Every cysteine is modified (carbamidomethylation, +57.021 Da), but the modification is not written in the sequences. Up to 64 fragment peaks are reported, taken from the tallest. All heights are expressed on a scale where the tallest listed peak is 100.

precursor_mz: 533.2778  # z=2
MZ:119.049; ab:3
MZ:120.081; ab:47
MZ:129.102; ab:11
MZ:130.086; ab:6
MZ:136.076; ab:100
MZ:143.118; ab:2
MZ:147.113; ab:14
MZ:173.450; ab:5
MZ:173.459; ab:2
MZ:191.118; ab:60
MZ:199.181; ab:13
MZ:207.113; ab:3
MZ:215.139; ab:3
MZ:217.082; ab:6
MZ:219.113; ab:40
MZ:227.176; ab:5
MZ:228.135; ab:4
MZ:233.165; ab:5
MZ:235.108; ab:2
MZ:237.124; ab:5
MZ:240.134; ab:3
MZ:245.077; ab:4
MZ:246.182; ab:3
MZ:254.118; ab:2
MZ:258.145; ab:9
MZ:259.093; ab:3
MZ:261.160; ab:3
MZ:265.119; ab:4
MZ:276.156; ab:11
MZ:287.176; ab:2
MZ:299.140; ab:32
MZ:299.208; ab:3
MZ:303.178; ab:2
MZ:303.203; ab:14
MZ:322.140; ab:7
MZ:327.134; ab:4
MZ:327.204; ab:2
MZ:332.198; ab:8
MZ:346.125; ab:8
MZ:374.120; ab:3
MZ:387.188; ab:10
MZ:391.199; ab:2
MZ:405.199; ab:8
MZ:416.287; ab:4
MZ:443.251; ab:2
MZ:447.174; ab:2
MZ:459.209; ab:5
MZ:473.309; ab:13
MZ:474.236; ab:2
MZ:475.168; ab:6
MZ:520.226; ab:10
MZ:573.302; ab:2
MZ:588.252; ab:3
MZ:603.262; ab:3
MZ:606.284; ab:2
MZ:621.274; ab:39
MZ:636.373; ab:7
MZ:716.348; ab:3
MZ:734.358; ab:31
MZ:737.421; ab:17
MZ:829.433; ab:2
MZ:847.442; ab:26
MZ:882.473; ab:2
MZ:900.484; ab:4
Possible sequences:
- AFLITDEEK [99%]
Modified residues: none | Formula: C48H76N10O17 | Monoisotopic mass: 1064.5390 Da | Explained intensity: 60%
Peak labels: [(147.113, "y1"), (276.156, "y2"), (405.199, "y3"), (520.226, "y4"), (621.274, "y5"), (734.358, "y6"), (847.442, "y7"), (219.113, "b2"), (332.198, "b3"), (129.102, "y1-H2O"), (130.086, "y1-NH3"), (258.145, "y2-H2O"), (387.188, "y3-H2O"), (603.262, "y5-H2O"), (716.348, "y6-H2O"), (829.433, "y7-H2O"), (191.118, "a2"), (199.181, "int. LI-CO"), (215.139, "int. IT"), (217.082, "int. TD"), (227.176, "int. LI"), (233.165, "int. FL-CO"), (245.077, "int. DE"), (259.093, "int. EE"), (261.160, "int. FL"), (346.125, "int. TDE"), (374.120, "int. DEE"), (443.251, "int. LITD"), (459.209, "int. ITDE"), (475.168, "int. TDEE"), (120.081, "F immonium")]
Further peaks fit a co-eluting peptide: YYTYGIGVK/2 at m/z 532.28, with y2 246.182, y3 303.203, b2 327.134, y4 416.287, y5 473.309, y6 636.373, y7 737.421, y8 900.484

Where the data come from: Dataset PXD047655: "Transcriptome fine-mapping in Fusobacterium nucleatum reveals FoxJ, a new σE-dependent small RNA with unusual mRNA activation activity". The sample under study is from Fusobacterium nucleatum subsp. nucleatum ATCC 23726. Conditions of this sample: strain: ATCC 23726; material: cells; genome: NZ_CP028109.1. The peptides result from digestion with trypsin. Spectra were recorded on Orbitrap Fusion using HCD fragmentation.